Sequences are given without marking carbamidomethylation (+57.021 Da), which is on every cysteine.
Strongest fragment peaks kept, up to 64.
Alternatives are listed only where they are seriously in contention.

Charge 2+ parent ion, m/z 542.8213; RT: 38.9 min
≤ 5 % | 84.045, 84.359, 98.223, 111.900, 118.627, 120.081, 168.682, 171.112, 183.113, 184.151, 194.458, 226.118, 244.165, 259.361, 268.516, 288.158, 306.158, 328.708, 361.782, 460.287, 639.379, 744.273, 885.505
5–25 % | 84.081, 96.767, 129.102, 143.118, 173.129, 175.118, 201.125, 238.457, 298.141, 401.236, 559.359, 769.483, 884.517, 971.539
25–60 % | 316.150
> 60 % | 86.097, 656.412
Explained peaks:
175.118 y(1) +R
460.287 y(4) +TAI
559.359 y(5) +V
656.412 y(6) +P
328.708 y(6)^2
769.483 y(7) +I
884.517 y(8) +D
971.539 y(9) +S
201.125 b(2) +IS
316.150 b(3) +D
639.379 y(6)-17
183.113 b(2)-18
298.141 b(3)-18
173.129 a(2)
288.158 a(3)
86.097 Imm-L/I
What it could be:
- ISDIPVTAIR (prob. 0.99)
Modifications: none; Error: -0.7 ppm; Explained intensity: 78%; From protein: Dimethylglycine dehydrogenase, mitochondrial (Dmgdh, Q63342); Organism: Rattus norvegicus; Order taken from the database: T7-I9

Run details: Sample organism: Rattus norvegicus. The study examines how the pesticide and mitochondrial complex I inhibitor tebufenpyrad affects liver cells using proteomics. Primary rat hepatocytes were exposed for 24 hours to tebufenpyrad or a DMSO solvent control in triplicate, and both cell lysates and culture media (secretome) were analysed. Sample details: treatment: vehicle (DMSO); dose: 0 µM (1% DMSO); time: 24 h. Peptides were produced with trypsin as the protease. MS instrument: Q Exactive.